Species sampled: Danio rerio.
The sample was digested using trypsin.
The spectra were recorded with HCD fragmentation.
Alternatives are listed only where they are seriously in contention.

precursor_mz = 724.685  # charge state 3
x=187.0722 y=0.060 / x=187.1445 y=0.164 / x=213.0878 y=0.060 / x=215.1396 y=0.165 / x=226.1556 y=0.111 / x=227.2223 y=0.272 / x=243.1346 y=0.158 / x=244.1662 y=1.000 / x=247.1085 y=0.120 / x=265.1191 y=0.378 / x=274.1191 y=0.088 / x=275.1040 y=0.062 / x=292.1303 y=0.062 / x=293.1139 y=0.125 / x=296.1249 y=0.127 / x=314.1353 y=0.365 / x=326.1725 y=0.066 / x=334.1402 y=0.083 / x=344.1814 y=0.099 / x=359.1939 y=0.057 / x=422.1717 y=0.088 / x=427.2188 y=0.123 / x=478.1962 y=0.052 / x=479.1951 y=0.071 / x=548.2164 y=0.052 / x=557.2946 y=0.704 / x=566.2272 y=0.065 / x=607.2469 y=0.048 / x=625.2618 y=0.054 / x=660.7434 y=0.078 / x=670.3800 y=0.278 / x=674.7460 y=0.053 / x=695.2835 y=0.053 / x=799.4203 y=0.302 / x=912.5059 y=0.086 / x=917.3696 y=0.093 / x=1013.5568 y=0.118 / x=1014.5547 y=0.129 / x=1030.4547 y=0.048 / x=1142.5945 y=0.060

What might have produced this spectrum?
EYFGSFGEIETIELPTDPK
Confidence in the match: 99%

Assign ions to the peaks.
187.07 (int. GE), 187.14 (int. TI-CO), 213.09 (int. DP), 215.14 (int. TI), 226.16 (y2-H2O), 243.13 (int. EI), 244.17 (y2), 265.12 (a2), 274.12 (int. FGS-H2O), 275.10 (b2-H2O), 292.13 (int. FGS), 293.11 (b2), 296.12 (int. PTD-H2O), 314.14 (int. PTD), 326.17 (int. IET-H2O), 334.14 (int. FGE), 344.18 (int. IET), 359.19 (y3), 422.17 (b3-H2O), 427.22 (int. LPTD), 479.20 (b4-H2O), 557.29 (y5), 566.23 (b5-H2O), 670.38 (y6), 799.42 (y7), 912.51 (y8), 917.37 (b8), 1013.56 (y9), 1014.55 (y9 isotope), 1030.45 (b9), 1142.59 (y10)

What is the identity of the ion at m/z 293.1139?
The annotation at m/z 293.1139 is b2, which stands for the first 2 residues (EY), charge 1+.